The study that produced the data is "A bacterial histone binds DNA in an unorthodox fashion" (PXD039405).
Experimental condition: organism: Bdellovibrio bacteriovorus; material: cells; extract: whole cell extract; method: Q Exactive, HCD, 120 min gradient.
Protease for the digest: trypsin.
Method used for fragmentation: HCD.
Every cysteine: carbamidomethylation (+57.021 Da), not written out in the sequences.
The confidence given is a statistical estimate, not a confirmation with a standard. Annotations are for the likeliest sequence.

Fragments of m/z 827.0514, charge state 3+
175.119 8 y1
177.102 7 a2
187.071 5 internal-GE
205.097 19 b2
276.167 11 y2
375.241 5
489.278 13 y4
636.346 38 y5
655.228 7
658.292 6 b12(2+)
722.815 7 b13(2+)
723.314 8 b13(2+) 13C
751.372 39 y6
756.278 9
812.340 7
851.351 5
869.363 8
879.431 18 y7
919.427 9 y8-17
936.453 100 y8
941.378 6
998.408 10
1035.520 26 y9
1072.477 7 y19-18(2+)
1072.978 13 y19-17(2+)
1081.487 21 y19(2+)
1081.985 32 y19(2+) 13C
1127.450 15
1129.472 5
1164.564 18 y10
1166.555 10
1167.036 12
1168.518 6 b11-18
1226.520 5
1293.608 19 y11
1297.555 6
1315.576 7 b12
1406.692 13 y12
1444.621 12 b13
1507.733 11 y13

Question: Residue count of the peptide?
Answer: 22 residues.

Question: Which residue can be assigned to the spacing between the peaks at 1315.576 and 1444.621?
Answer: Gap 129.045: glutamate (E), residue mass 129.043.

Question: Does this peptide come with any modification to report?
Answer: No.

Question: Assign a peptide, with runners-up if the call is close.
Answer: FGIGEESDHTLEEVGQDFNVTR
Certainty: very high, 99%

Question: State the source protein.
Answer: RNA polymerase sigma factor SigA (sigA, A0A150WRT7, Bdellovibrio bacteriovorus), residues 559 to 580.

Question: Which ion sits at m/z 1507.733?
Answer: m/z: 1507.733 | Ion: y13 | Description: the last 13 residues (TLEEVGQDFNVTR), charge 1+

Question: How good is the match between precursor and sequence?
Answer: Compared with the calculated m/z (827.0506), the error amounts to +1.0 ppm.

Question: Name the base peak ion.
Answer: Peak m/z 936.453 -> y8: the last 8 residues (GQDFNVTR), charge 1+.